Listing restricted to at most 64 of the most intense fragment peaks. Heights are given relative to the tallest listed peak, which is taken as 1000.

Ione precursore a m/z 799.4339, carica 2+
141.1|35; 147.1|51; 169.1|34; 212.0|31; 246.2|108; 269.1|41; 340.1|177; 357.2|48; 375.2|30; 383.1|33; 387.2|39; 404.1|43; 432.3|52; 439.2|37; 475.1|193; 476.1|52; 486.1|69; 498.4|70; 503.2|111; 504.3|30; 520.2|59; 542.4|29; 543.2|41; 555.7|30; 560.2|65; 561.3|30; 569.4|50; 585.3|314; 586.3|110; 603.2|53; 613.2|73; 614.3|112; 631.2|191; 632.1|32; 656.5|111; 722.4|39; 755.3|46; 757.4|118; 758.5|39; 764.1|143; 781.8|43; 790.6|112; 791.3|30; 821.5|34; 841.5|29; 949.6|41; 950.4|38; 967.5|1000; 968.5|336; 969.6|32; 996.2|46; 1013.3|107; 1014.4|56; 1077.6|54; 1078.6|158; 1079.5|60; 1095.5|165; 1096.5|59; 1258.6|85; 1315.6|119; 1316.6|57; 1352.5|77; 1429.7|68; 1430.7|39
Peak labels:
mz,ion
147.1,y1 +K
246.2,y2 +V
375.2,y3 +E
585.3,y5 +PI
656.5,y6 +A
757.4,y7 +T
967.5,y9 +PL
1095.5,y10 +Q
1258.6,y11 +Y
1315.6,y12 +G
1429.7,y13 +N
764.1,y14++ +P
169.1,b2 +AP
340.1,b4 +NG
503.2,b5 +Y
631.2,b6 +Q
841.5,b8 +PL
1013.3,b10 +TA
1352.5,b13 +PIE
357.2,y3-H2O
949.6,y9-H2O
1077.6,y10-H2O
1078.6,y10-NH3
486.1,b5-NH3
613.2,b6-H2O
614.3,b6-NH3
141.1,a2
475.1,a5
603.2,a6
790.6,precursor-H2O++
504.3,b5 isotope
586.3,y5 isotope
632.1,b6 isotope
758.5,y7 isotope
968.5,y9 isotope
1014.4,b10 isotope
1079.5,y10-NH3 isotope
1096.5,y10 isotope
1316.6,y12 isotope
1430.7,y13 isotope
Candidates, best first:
1. APNGYQPLTAPIEVK 0.99
Elemental formula: C73H116N18O22; Monoisotopic mass: 1596.8512 Da; Backbone bonds with an ion: 12 of 14; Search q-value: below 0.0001; Organism: Filifactor alocis; Observed mass: 1596.853 Da

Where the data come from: The sample material stems from Filifactor alocis. Sample details: material: cells; medium: fastidious anaerobe agar; time: 3 days; extract: tryptic digest (PreOmics iST). The protease used was trypsin. For these measurements the instrument was Orbitrap Fusion and fragmentation was done by HCD. MS2 resolution: low (0.5 m/z tolerance).